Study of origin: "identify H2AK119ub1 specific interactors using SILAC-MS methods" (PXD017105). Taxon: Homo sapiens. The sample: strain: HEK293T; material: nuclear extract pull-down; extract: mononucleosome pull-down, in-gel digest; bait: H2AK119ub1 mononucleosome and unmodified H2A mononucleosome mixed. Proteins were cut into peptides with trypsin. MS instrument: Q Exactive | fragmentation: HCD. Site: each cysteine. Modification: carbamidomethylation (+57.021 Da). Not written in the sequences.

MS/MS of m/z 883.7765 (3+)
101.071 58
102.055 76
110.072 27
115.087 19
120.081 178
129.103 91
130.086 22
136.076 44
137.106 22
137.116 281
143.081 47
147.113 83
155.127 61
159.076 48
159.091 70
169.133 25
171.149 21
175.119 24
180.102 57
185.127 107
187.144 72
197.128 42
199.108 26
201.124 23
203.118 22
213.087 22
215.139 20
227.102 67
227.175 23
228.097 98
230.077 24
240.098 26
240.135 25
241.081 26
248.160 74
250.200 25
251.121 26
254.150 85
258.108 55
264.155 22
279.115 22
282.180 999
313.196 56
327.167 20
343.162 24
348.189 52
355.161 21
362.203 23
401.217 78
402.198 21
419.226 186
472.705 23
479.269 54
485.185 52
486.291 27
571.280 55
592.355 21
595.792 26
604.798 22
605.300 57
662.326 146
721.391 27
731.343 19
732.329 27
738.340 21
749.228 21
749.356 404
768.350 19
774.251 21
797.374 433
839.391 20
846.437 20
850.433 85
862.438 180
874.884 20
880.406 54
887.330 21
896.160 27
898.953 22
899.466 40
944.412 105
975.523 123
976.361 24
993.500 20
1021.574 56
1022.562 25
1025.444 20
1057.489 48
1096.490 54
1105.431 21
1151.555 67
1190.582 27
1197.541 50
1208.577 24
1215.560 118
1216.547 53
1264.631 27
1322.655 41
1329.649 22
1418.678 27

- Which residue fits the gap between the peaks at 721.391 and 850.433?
  The match is glutamate (E): gap 129.042, residue mass 129.043.

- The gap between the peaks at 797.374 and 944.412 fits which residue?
  For a gap of 147.038, the match is methionine (M) with oxidation, with residue mass 147.035.

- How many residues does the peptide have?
  The peptide has 23 residues.

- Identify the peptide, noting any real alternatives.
  LK(+8.01)NDIEEQETLLGTIM(+15.99)PEEESAK(+8.01) (99%)

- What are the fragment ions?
  y_7 = 797.374; y_1-H2O = 137.116; parent-CH4SO+++ = 862.438; y_11 = 1215.560; y_8 = 944.412; b_7 = 850.433; Imm-E = 102.055; y_1 = 155.127; Imm-Q = 101.071; y_3 = 313.196; y_5 = 571.280; y_8-CH4SO = 880.406; b_4 = 479.269; y_11-H2O = 1197.541; y_9 = 1057.489; b_6 = 721.391; b_10-H2O = 1190.582; b_10-H2O++ = 595.792; b_4++ = 240.135; b_2 = 250.200; b_10 = 1208.577; y_8++ = 472.705; b_10++ = 604.798; b_5 = 592.355; y_9-CH4SO = 993.500

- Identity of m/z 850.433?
  m/z 850.433 is due to b_7, that is, the first 7 residues (LKNDIEE), charge 1+.

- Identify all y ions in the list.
  y1, y3, y5, y7, y8, y9 and y11.

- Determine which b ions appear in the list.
  b2, b4, b5, b6, b7 and b10.

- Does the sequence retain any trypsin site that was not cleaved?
  Count: 0.